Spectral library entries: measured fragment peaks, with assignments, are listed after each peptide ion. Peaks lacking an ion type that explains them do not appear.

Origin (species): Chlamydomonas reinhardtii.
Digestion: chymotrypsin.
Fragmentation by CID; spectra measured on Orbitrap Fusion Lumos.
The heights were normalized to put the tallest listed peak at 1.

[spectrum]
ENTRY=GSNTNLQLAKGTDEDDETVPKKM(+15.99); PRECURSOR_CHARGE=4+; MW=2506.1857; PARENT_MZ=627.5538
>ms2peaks
	360.15 <0.092> = b4
	424.73 <0.087> = y7²⁺
	474.19 <0.109> = b5
	519.29 <0.220> = y4
	536.92 <0.140> = y14³⁺
	537.25 <0.154> = y14³⁺ 13C
	560.60 <0.153> = y15³⁺
	560.93 <0.193> = y15³⁺ 13C
	584.31 <0.092> = b12-H2O²⁺
	591.54 <0.403> = y21⁴⁺
	591.79 <0.607> = y21⁴⁺ 13C
	592.04 <0.783> = y21⁴⁺ 13C2
	598.29 <0.300> = y16³⁺
	604.28 <0.111> = y10²⁺
	623.05 <0.403> = prec-H2O⁴⁺
	623.30 <0.355> = prec-NH3⁴⁺
	640.98 <0.249> = y17³⁺
	641.31 <0.339> = y17³⁺ 13C
	661.79 <0.099> = y11²⁺
	678.67 <0.459> = y18³⁺
	716.69 <0.554> = y19³⁺
	740.83 <0.254> = y13²⁺
	750.37 <0.862> = y20³⁺
	788.38 <1.000> = y21³⁺
Confidence: very strong